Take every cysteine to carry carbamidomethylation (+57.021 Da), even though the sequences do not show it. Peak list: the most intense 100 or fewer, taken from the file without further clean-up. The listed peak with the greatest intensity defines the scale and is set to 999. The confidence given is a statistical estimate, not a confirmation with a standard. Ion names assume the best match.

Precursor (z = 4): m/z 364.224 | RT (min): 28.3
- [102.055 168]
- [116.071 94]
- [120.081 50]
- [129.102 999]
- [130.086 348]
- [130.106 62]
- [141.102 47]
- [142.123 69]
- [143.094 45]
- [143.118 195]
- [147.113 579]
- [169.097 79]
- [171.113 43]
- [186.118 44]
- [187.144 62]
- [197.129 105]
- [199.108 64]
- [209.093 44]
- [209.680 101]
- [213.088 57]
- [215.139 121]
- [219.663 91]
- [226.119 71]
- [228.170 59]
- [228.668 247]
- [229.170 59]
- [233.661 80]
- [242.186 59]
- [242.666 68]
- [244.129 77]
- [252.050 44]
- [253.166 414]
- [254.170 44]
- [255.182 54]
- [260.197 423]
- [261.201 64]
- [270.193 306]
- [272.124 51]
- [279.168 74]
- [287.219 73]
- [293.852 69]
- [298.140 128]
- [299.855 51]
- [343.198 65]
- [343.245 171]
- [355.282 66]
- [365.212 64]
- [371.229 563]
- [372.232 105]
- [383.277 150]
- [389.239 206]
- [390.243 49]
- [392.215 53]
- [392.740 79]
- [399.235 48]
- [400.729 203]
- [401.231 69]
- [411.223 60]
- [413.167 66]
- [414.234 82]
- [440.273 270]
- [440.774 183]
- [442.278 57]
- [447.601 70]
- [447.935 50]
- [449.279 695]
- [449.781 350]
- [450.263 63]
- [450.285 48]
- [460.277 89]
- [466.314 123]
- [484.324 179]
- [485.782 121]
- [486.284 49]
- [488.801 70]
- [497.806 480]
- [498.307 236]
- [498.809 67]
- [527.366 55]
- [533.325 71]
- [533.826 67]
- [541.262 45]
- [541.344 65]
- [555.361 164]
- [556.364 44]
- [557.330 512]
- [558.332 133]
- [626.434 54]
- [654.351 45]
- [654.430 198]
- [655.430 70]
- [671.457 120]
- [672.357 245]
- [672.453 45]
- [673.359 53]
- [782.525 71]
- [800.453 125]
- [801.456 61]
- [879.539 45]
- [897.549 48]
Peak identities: Imm-E (102.055), y1-H2O (129.102), y1-NH3 (130.086), y1-H2O M+1 (130.106), int(PA-CO) (141.102), int(AV-CO) (143.118), y1 (147.113), int(PA) (169.097), int(AV) (171.113), y3-H2O 2+ (186.118), int(LT-CO) (187.144), int(LT-H2O) (197.129), int(DP) (213.088), int(LT) (215.139), int(VK) (228.170), b4-H2O 2+ (233.661), y2-H2O (242.186), b4 2+ (242.666), int(KD) (244.129), b2-NH3 (253.166), b2-NH3 M+1 (254.170), y2 (260.197), y2 M+1 (261.201), b2 (270.193), y5 2+ (279.168), int(PAE) (298.140), b8 3+ (299.855), int(VKD) (343.198), a3 (355.282), y3-H2O (371.229), y3-H2O M+1 (372.232), b3 (383.277), y3 (389.239), y3 M+1 (390.243), y7-NH3 2+ (392.215), y7 2+ (400.729), y7 2+ M+1 (401.231), int(PAEL) (411.223), int(DPAE) (413.167), int(AVKD) (414.234), b8-H2O 2+ (440.273), b8-H2O 2+ M+1 (440.774), int(RLTA) (442.278), y12 3+ (447.601), y12 3+ M+1 (447.935), b8 2+ (449.279), b8 2+ M+1 (449.781), y8 2+ (450.263), b8 2+ M+2 (450.285), y4 (460.277), b4-H2O (466.314), b4 (484.324), y9 2+ (485.782), y9 2+ M+1 (486.284), b9-H2O 2+ (488.801), b9 2+ (497.806), b9 2+ M+1 (498.307), b9 2+ M+2 (498.809), a5 (527.366), b10 2+ (533.325), b10 2+ M+1 (533.826), b5 (555.361), b5 M+1 (556.364), y5 (557.330), y5 M+1 (558.332), a6 (626.434), y6-H2O (654.351), b6 (654.430), b6 M+1 (655.430), y6 (672.357), y6 M+1 (673.359), b7 (782.525), y7 (800.453), y7 M+1 (801.456), b8-H2O (879.539), b8 (897.549)
Top candidate: IRLTAVKDPAELK
Confidence: 99%
PTMs: none | Chemical formula: C65H116N18O19 | Calculated monoisotopic mass: 1452.8664 Da | Bond coverage: 12 of 12 | Order taken from the database: none

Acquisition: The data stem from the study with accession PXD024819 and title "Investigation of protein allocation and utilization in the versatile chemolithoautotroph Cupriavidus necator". Sample: Cupriavidus necator H16. Conditions of this sample: strain: H16 (DSM 428); genome: GCA_000009285.2; material: whole cells; setting: chemostat steady state; medium: minimal medium, ammonium limitation (fructose carbon source); dilution rate: 0.20 per hour. Digestion of the proteins employed trypsin. Precursors were fragmented using HCD; instrument: Q Exactive HF.